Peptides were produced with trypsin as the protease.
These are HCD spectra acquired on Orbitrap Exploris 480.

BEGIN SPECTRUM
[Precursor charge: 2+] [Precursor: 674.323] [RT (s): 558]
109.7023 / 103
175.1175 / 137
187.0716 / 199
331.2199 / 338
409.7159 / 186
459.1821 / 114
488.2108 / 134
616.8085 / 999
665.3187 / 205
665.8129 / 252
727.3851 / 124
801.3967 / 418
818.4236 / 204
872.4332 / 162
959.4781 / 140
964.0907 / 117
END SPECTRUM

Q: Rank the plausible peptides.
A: DAANSAPAFGDRR
Estimated confidence: firm

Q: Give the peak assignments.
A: 175.1175 -> y1; 187.0716 -> b2; 331.2199 -> y2; 409.7159 -> y7^2+; 459.1821 -> b5; 488.2108 -> int(PAFGD); 616.8085 -> y12^2+; 665.3187 -> parent-H2O^2+; 665.8129 -> parent-NH3^2+; 801.3967 -> y7-NH3; 818.4236 -> y7; 872.4332 -> y8-NH3

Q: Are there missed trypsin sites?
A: missed=1; after R12.

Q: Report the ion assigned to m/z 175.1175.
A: The annotation at m/z 175.1175 is y1, which stands for the last residue (R), charge 1+.

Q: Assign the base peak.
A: Assignment for m/z 616.8085: y12^2+, i.e. the last 12 residues (AANSAPAFGDRR), charge 2+.